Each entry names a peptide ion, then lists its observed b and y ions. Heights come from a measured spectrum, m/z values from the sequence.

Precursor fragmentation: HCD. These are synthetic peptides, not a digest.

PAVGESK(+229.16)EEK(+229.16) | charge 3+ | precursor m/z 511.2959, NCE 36
169.097, 66.02 (b2); 268.166, 8.00 (b3); 376.276, 27.00 (y1); 454.230, 17.00 (b5); 496.313, 7.00 (y4 2+); 505.318, 10.00 (y2); 539.829, 36.01 (y5 2+); 604.350, 16.00 (y6 2+)
632.861, 100.00 (y7 2+); 634.361, 21.00 (y3); 682.395, 93.02 (y8 2+); 717.914, 64.01 (y9 2+)

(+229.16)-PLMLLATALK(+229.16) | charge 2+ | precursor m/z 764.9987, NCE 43
376.276, 100.00 (y1); 440.307, 85.01 (b2); 489.360, 37.99 (y2); 560.397, 15.00 (y3); 571.348, 93.99 (b3); 661.445, 25.00 (y4); 684.432, 62.01 (b4); 732.482, 25.00 (y5)
797.516, 46.00 (b5); 845.566, 18.01 (y6); 868.553, 23.00 (b6); 969.600, 11.00 (b7)

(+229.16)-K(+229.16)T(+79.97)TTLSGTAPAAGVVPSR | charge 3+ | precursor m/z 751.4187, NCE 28
175.119, 12.00 (y1); 294.218, 8.00 (b1 2+); 359.204, 22.00 (y3); 384.725, 49.00 (b2 2+); 427.248, 30.00 (y9 2+); 435.249, 11.00 (b3 2+); 458.272, 13.00 (y4); 462.767, 5.00 (y10 2+)
485.772, 10.00 (b4 2+); 542.314, 16.00 (b5 2+); 585.830, 11.00 (b6 2+); 587.428, 4.00 (b1); 614.362, 26.00 (y6); 641.859, 4.00 (y14 2+); 664.865, 6.00 (b8 2+); 685.399, 22.00 (y7)
692.383, 10.00 (y15 2+); 700.384, 41.99 (b9 2+); 742.907, 11.00 (y16 2+); 756.436, 16.00 (y8); 784.428, 8.00 (b11 2+); 819.947, 8.00 (b12 2+); 848.458, 9.00 (b13 2+); 853.489, 100.00 (y9)
897.992, 5.00 (b14 2+); 924.526, 16.00 (y10); 947.526, 4.00 (b15 2+); 1025.574, 7.00 (y11); 1039.569, 6.00 (b17 2+); 1082.595, 18.01 (y12); 1169.627, 25.00 (y13); 1170.654, 15.00 (b6)
1282.711, 10.00 (y14); 1383.759, 10.00 (y15); 1484.807, 18.01 (y16)

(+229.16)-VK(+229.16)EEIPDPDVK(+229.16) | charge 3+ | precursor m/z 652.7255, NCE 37
329.239, 5.00 (b1); 343.752, 2.00 (b2 2+); 344.216, 13.00 (y4 2+); 376.276, 22.00 (y1); 408.273, 15.00 (b3 2+); 450.255, 2.00 (y6 2+); 472.794, 100.00 (b4 2+); 475.344, 41.99 (y2)
529.337, 27.00 (b5 2+); 577.863, 3.00 (b6 2+); 590.371, 10.00 (y3); 635.376, 46.00 (b7 2+); 687.424, 64.01 (y4); 741.416, 5.00 (b9 2+); 802.451, 4.00 (y5); 814.469, 1.00 (y10 2+)
815.539, 3.00 (b3); 899.504, 15.00 (y6); 944.582, 12.00 (b4); 1057.666, 5.00 (b5); 1269.745, 4.00 (b7)

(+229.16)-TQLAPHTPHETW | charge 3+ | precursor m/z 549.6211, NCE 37
205.097, 38.99 (y1); 306.145, 24.00 (y2); 331.218, 9.00 (b1); 435.187, 3.00 (y3); 439.258, 23.00 (b6 2+); 459.276, 98.00 (b2); 489.782, 25.00 (b7 2+); 502.733, 2.00 (y8 2+)
538.309, 18.01 (b8 2+); 572.246, 8.00 (y4); 572.361, 89.99 (b3); 606.838, 21.00 (b9 2+); 643.398, 100.00 (b4); 669.299, 16.00 (y5); 671.359, 10.00 (b10 2+); 770.347, 5.00 (y6)
877.509, 14.00 (b6); 978.557, 16.00 (b7); 1004.458, 6.00 (y8)